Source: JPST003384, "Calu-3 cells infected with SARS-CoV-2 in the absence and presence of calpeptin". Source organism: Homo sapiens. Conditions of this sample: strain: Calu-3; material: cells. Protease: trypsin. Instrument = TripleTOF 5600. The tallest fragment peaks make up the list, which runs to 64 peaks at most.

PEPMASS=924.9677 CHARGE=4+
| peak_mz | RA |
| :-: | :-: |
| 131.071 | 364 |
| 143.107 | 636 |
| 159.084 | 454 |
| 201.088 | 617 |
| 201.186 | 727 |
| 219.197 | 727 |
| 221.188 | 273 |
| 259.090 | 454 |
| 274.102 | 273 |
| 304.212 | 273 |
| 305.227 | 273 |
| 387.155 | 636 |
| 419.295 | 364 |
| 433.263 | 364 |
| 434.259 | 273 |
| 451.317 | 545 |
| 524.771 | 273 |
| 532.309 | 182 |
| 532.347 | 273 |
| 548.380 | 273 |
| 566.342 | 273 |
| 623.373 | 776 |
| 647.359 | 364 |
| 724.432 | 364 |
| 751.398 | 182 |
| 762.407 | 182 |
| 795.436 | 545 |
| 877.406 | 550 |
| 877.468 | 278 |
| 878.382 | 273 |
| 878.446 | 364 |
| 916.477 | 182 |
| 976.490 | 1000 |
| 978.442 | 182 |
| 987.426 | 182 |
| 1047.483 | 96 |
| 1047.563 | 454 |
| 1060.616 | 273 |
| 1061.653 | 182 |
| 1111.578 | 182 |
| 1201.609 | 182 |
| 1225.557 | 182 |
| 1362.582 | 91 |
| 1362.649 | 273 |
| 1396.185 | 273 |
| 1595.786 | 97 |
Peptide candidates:
  [iTRAQ8plex]-GAVDDDVAEADIISTVEFNHSGELLATGDK[iTRAQ8plex] (90%)
Modifications: an iTRAQ 8-plex tag on the N-terminus and an iTRAQ 8-plex tag on K30 | Mass error: -5.7 ppm | Intensity explained: 34% | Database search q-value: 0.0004 | Protein: Serine/threonine-protein phosphatase 2A 55 kDa regulatory subunit B alpha isoform (PPP2R2A, P63151) | Protein's organism: Homo sapiens | Measured neutral mass: 3695.842 Da
Ion assignments:
451.317 y(1) +K[iTRAQ8plex]
566.342 y(2) +D
623.373 y(3) +G
795.436 y(5) +AT
1111.578 y(18)^2
433.263 b(2) +[iTRAQ8plex]-GA
532.347 b(3) +V
647.359 b(4) +D
762.407 b(5) +D
877.406 b(6) +D
976.490 b(7) +V
1362.649 b(11)
274.102 internal-SGE